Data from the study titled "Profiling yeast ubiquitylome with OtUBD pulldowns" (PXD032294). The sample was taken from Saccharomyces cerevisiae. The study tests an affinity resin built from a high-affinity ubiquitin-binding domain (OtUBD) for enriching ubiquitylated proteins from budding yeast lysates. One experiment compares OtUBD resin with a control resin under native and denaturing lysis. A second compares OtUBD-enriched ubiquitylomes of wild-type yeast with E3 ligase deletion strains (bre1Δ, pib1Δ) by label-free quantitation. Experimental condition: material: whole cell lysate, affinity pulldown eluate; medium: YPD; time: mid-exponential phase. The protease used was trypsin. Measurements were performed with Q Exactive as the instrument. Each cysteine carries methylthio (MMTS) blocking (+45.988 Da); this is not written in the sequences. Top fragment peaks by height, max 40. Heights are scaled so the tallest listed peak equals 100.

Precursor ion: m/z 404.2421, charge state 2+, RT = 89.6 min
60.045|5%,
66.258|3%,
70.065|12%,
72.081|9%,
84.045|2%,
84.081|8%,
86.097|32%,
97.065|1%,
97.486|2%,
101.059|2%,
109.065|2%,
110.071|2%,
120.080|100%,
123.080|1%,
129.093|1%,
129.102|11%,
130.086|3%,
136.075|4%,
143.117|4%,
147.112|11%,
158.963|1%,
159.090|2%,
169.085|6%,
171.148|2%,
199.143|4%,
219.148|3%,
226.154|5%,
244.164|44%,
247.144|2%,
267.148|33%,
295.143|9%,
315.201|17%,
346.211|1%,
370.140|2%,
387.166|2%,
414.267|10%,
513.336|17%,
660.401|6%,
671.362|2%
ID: FFVVAPK
Match confidence: 99%
Modifications: none; Monoisotopic mass: 806.4691 Da; Precursor error: +0.7 ppm; Share of listed intensity explained: 80%
Annotated peaks:
60.045|5% unassigned,
66.258|3% unassigned,
70.065|12% imm(P),
72.081|9% imm(V),
84.045|2% unassigned,
84.081|8% imm(K-NH3),
86.097|32% unassigned,
97.065|1% unassigned,
97.486|2% unassigned,
101.059|2% unassigned,
109.065|2% unassigned,
110.071|2% unassigned,
120.080|100% imm(F),
123.080|1% unassigned,
129.093|1% unassigned,
129.102|11% y1-H2O+,
130.086|3% y1-NH3+,
136.075|4% unassigned,
143.117|4% unassigned,
147.112|11% y1+,
158.963|1% unassigned,
159.090|2% unassigned,
169.085|6% unassigned,
171.148|2% internal VV-CO,
199.143|4% internal VV,
219.148|3% internal FV-CO,
226.154|5% y2-H2O+,
244.164|44% y2+,
247.144|2% internal FV,
267.148|33% a2+,
295.143|9% b2+,
315.201|17% y3+,
346.211|1% internal FVV,
370.140|2% unassigned,
387.166|2% unassigned,
414.267|10% y4+,
513.336|17% y5+,
660.401|6% y6+,
671.362|2% unassigned